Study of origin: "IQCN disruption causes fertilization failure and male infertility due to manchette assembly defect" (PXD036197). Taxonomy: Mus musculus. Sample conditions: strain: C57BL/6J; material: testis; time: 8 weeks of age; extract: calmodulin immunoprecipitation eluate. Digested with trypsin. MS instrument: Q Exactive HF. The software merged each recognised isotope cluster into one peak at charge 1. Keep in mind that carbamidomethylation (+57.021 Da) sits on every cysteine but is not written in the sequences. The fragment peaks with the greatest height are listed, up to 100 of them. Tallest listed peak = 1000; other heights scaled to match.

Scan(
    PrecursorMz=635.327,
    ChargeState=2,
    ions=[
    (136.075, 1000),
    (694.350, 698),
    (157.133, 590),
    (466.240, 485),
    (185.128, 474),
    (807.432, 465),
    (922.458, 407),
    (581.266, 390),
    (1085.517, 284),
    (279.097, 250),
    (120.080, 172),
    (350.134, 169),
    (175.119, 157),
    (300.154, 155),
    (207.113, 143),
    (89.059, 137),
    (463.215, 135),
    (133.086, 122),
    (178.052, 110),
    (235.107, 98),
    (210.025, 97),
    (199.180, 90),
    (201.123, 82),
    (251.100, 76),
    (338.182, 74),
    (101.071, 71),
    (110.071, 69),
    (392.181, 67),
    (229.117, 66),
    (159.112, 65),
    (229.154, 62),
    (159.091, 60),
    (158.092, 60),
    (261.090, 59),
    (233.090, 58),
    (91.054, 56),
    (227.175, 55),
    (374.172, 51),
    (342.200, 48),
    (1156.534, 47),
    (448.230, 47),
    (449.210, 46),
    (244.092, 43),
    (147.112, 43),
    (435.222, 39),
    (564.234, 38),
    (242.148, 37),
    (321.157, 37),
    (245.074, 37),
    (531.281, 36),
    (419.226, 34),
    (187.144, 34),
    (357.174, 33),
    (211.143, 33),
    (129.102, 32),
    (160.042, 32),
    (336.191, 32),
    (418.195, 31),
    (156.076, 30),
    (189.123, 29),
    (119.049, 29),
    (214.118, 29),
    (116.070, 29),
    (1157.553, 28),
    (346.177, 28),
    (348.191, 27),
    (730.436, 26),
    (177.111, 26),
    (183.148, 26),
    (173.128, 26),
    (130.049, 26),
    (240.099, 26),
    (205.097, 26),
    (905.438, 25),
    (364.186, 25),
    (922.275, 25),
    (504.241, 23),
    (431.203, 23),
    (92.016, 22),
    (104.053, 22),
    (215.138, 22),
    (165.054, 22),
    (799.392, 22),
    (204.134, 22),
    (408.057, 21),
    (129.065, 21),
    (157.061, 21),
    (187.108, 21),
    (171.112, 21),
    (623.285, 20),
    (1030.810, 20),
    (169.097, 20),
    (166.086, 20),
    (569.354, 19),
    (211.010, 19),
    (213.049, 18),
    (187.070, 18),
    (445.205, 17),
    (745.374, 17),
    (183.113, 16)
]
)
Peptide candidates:
1) LAYDILDQYR	firm, 99%
Theoretical neutral mass: 1268.6401 Da
Intensity explained: 72%
Backbone bonds with an ion: 8 of 9
Observed mass: 1268.639 Da
Fragment annotation: 101.071 immonium Q | 136.075 immonium Y | 157.133 a(2) | 158.092 y(1)-NH3 | 175.119 y(1) | 185.128 b(2) | 199.180 IL-CO internal | 201.123 DI-CO internal | 207.113 AY-CO internal | 227.175 IL internal | 229.117 DI internal | 235.107 AY internal | 244.092 DQ internal | 251.100 YD-CO internal | 279.097 YD internal | 321.157 y(2)-NH3 | 338.182 y(2) | 342.200 DIL internal | 348.191 b(3) | 350.134 AYD internal | 357.174 LDQ internal | 392.181 YDI internal | 435.222 a(4) | 445.205 b(4)-H2O | 448.230 y(3)-H2O | 449.210 y(3)-NH3 | 463.215 b(4) | 466.240 y(3) | 564.234 y(4)-NH3 | 581.266 y(4) | 694.350 y(5) | 807.432 y(6) | 905.438 y(7)-NH3 | 922.458 y(7) | 1085.517 y(8)